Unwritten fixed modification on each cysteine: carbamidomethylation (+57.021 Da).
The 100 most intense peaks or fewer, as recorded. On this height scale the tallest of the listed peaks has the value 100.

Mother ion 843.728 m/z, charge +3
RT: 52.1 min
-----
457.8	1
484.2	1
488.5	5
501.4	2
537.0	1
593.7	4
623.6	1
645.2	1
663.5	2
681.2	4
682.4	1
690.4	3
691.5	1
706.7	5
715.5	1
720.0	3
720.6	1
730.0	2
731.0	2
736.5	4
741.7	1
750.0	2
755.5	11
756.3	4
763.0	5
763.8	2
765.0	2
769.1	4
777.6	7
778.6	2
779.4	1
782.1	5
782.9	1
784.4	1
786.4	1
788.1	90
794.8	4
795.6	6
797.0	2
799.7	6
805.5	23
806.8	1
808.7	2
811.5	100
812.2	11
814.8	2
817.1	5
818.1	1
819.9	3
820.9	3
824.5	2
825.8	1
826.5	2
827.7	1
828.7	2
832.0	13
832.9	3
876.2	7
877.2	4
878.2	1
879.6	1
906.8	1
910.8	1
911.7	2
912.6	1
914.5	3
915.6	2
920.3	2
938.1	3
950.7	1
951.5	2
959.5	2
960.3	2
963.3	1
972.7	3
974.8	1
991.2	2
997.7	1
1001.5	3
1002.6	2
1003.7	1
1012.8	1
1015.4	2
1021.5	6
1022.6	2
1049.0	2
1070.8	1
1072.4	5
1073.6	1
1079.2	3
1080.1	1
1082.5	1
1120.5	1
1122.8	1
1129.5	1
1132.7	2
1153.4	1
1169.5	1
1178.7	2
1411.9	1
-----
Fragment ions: 488.5 y4, 681.2 b7-H3PO4, 682.4 b7-H3PO4 iso1, 690.4 y6, 691.5 y6 iso1, 706.7 y13^2, 777.6 y7, 778.6 y7 iso1, 788.1 y21^3, 811.5 precursor-H3PO4^3, 914.5 y8, 972.7 b19-H3PO4^2, 1001.5 y9, 1002.6 y9 iso1, 1021.5 b19^2
Plausible peptides:
1. APGEQES(ph)PKNPEIASHSSDSLLR (99%)
Chemical formula: C102H166N31O42P
Calculated mass: 2528.1544 Da
Species: Mus musculus
Neutral mass: 2528.162 Da
Order taken from the database: A1-P2, G3-N10, P11-A14, S18-D19, S20-R23

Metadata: This one is from Mus musculus. Protease for the digest: trypsin. Dissociation method: CID. Fragment m/z values are accurate only to about 0.5.